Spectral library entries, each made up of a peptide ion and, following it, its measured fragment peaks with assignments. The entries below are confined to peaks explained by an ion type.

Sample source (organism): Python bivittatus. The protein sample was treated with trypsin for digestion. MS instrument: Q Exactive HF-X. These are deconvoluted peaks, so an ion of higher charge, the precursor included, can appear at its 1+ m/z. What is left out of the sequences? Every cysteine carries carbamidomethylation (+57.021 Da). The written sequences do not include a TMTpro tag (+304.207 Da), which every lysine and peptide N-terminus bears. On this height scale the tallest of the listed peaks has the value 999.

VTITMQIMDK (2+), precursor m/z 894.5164
1) 451.320,"999" "y1"
2) 404.283,"764" "b1"
3) 505.331,"495" "b2"
4) 305.215,"481" "intact tag"
5) 697.388,"419" "y3"
6) 618.415,"397" "b3"
7) 719.463,"319" "b4"
8) 376.288,"308" "a1"
9) 566.347,"263" "y2"
10) 1170.618,"253" "y7"
11) 810.472,"238" "y4"
12) 850.504,"210" "b5"
13) 978.562,"195" "b6"
14) 1069.570,"178" "y6"
15) 600.405,"114" "b3-H2O"
16) 701.452,"83" "b4-H2O"
17) 832.492,"78" "b5-H2O"
18) 590.419,"75" "a3"
19) 487.322,"71" "b2-H2O"
20) 938.530,"64" "y5"
21) 361.155,"46" "internal TMQ"
22) 950.568,"44" "a6"
Confidence: 99%

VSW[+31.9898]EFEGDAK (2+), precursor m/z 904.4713
1) 1807.933,"999" "precursor"
2) 522.357,"311" "y2"
3) 404.283,"252" "b1"
4) 1286.585,"247" "b8"
5) 451.319,"165" "y1"
6) 694.405,"140" "y4"
7) 305.214,"140" "intact tag"
8) 1404.659,"137" "y9"
9) 1114.536,"123" "b6"
10) 838.425,"117" "b4"
11) 376.288,"110" "a1"
12) 970.516,"85" "y6"
13) 823.447,"76" "y5"
14) 985.494,"70" "b5"
15) 1357.625,"63" "b9"
16) 709.383,"51" "b3"
17) 1300.599,"48" "y8-NH3"
18) 491.314,"46" "b2"
19) 637.384,"35" "y3"
20) 957.500,"33" "a5"
21) 1171.556,"26" "b7"
22) 810.432,"26" "a4"
23) 1317.626,"23" "y8"
24) 1086.542,"16" "a6"
25) 1268.574,"14" "b8-H2O"
26) 435.151,"14" "internal SW[+31.9898]E"
27) 681.388,"14" "a3"
28) 1081.547,"13" "y7-H2O"
29) 473.304,"12" "b2-H2O"
30) 120.081,"10" "immonium F"
Confidence: 90%

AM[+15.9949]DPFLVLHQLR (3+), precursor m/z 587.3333
1) 638.314,"999" "b3"
2) 765.473,"687" "y6"
3) 553.320,"671" "y4"
4) 666.404,"651" "y5"
5) 574.316,"467" "b3-CH4SO"
6) 878.557,"447" "y7"
7) 735.366,"351" "b4"
8) 882.434,"297" "b5"
9) 120.081,"269" "immonium F"
10) 110.072,"261" "immonium H"
11) 175.119,"232" "y1"
12) 376.251,"185" "b1"
13) 1122.678,"181" "y9"
14) 818.437,"171" "b5-CH4SO"
15) 217.134,"167" "internal PF-CO"
16) 416.261,"141" "y3"
17) 1025.626,"136" "y8"
18) 671.368,"120" "b4-CH4SO"
19) 523.287,"87" "b2"
20) 245.128,"84" "internal PF"
21) 995.518,"78" "b6"
22) 305.214,"74" "intact tag"
23) 266.125,"71" "internal HQ"
24) 288.203,"70" "y2"
25) 854.440,"65" "a5"
26) 379.209,"59" "internal LHQ"
27) 931.521,"57" "b6-CH4SO"
28) 536.294,"55" "y4-NH3"
29) 251.150,"49" "internal LH"
30) 358.212,"47" "internal PFL"
31) 748.447,"38" "y6-NH3"
32) 158.093,"37" "y1-NH3"
33) 861.531,"34" "y7-NH3"
34) 459.288,"33" "b2-CH4SO"
35) 581.326,"32" "precursor-H2O 3+"
36) 350.218,"32" "internal VLH"
37) 649.378,"27" "y5-NH3"
38) 399.235,"26" "y3-NH3"
Confidence: 99%

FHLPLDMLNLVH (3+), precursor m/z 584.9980
1) 589.341,"999" "b2"
2) 110.072,"703" "immonium H"
3) 452.283,"588" "b1"
4) 156.077,"578" "y1"
5) 561.346,"358" "a2"
6) 1027.589,"340" "b6"
7) 702.425,"267" "b3"
8) 326.171,"233" "internal PLD"
9) 183.149,"181" "internal LP-CO"
10) 1158.628,"126" "b7"
11) 255.145,"104" "y2"
12) 424.288,"90" "a1"
13) 674.430,"90" "a3"
14) 841.423,"87" "y7"
15) 684.338,"85" "internal PLDMLN"
16) 457.211,"78" "internal PLDM"
17) 1385.755,"69" "b9"
18) 1051.560,"60" "y9"
19) 228.134,"50" "internal LN"
20) 474.201,"49" "internal DMLN"
21) 570.295,"49" "internal PLDML"
22) 211.144,"49" "internal LP"
23) 1130.635,"43" "a7"
24) 954.508,"41" "y8"
25) 305.214,"39" "intact tag"
26) 359.174,"37" "internal MLN"
27) 726.396,"37" "y6"
28) 360.159,"35" "internal LDM"
29) 482.272,"35" "y4"
30) 1271.711,"33" "b8"
31) 912.562,"30" "b5"
32) 341.218,"27" "internal LNL"
33) 799.479,"26" "b4"
34) 368.229,"25" "y3"
35) 327.203,"25" "internal NLV"
36) 247.074,"23" "internal DM"
37) 237.134,"22" "y2-H2O"
38) 595.357,"21" "y5"
39) 472.258,"20" "internal MLNL"
40) 120.081,"16" "immonium F"
41) 439.254,"13" "internal LPLD"
42) 749.923,"13" "b10 2+"
43) 200.140,"11" "internal LN-CO"
Confidence: 99%

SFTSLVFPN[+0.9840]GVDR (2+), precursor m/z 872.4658
1) 446.236,"999" "y4"
2) 1743.923,"923" "precursor"
3) 175.119,"280" "y1"
4) 939.547,"255" "b6"
5) 840.479,"189" "b5"
6) 1086.616,"133" "b7"
7) 658.315,"110" "y6"
8) 727.395,"108" "b4"
9) 1298.696,"93" "b9"
10) 392.246,"93" "b1"
11) 561.263,"90" "y5"
12) 822.468,"58" "b5-H2O"
13) 640.362,"51" "b3"
14) 539.315,"51" "b2"
15) 641.288,"48" "y6-NH3"
16) 1104.566,"48" "y10"
17) 1352.687,"47" "y12"
18) 543.253,"45" "y5-H2O"
19) 812.485,"45" "a5"
20) 273.119,"44" "y2-NH3"
21) 805.384,"42" "y7"
22) 1205.614,"42" "y11"
23) 904.452,"40" "y8"
24) 709.384,"35" "b4-H2O"
25) 1017.538,"34" "y9"
26) 305.214,"27" "intact tag"
27) 911.552,"27" "a6"
28) 429.209,"24" "y4-NH3"
29) 1058.623,"24" "a7"
30) 484.204,"23" "internal PN[+0.9840]GVD"
31) 544.233,"23" "y5-NH3"
32) 158.092,"20" "y1-NH3"
33) 640.305,"17" "y6-H2O"
34) 369.177,"17" "internal PN[+0.9840]GV"
35) 120.081,"17" "immonium F"
36) 511.320,"17" "a2"
37) 290.146,"15" "y2"
38) 364.251,"14" "a1"
39) 788.357,"14" "y7-NH3"
40) 112.087,"13" "immonium R-NH3"
41) 428.226,"12" "y4-H2O"
42) 699.399,"11" "a4"
43) 521.305,"10" "b2-H2O"
Confidence: 99%